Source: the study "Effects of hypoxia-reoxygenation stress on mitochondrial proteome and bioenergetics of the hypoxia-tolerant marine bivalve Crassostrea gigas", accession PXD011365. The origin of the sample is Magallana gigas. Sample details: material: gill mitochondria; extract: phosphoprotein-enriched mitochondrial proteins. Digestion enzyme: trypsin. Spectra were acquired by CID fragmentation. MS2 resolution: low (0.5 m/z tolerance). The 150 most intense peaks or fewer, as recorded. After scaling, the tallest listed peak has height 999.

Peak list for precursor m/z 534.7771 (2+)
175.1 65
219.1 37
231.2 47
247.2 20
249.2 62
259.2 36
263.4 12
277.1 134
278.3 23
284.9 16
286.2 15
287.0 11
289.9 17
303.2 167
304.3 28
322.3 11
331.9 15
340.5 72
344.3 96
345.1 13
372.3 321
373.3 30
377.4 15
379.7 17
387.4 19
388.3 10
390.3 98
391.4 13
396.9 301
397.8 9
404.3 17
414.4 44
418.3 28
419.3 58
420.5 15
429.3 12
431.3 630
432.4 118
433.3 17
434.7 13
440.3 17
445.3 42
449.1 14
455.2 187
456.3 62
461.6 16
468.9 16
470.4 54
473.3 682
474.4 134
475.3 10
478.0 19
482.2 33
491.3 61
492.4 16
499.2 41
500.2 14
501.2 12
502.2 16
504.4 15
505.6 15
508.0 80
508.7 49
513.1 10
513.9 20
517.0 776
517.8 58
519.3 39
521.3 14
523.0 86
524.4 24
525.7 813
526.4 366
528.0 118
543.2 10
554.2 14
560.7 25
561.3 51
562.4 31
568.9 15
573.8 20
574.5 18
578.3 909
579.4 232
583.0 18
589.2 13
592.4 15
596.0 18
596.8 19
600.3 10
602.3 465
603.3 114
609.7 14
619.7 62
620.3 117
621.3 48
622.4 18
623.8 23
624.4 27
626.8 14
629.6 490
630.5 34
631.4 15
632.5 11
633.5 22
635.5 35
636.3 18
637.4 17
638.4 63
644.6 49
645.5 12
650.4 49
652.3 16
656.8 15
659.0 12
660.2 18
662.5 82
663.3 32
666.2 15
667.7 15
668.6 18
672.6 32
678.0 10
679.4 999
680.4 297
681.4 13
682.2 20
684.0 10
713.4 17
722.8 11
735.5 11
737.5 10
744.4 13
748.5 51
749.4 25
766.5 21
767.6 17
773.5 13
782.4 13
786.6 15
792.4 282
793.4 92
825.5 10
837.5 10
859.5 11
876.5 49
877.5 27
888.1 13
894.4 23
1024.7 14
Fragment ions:
175.1	y1
303.2	y2
431.3	y3
578.3	y4
679.4	y5
792.4	y6
396.9	y6^2
277.1	b2
390.3	b3
491.3	b4
638.4	b5
766.5	b6
894.4	b7
561.3	y4-17
259.2	b2-18
372.3	b3-18
473.3	b4-18
620.3	b5-18
748.5	b6-18
876.5	b7-18
249.2	a2
525.7	precursor-18^2
373.3	b3-18 13C
391.4	b3 13C
432.4	y3 13C
474.4	b4-18 13C
492.4	b4 13C
579.4	y4 13C
621.3	b5-18 13C
680.4	y5 13C
793.4	y6 13C
Ranked matches:
1. EFLTFQQR | very high
PTMs: none | Precursor error: -0.3 ppm | Matched intensity: 57% | Measured neutral mass: 1067.540 Da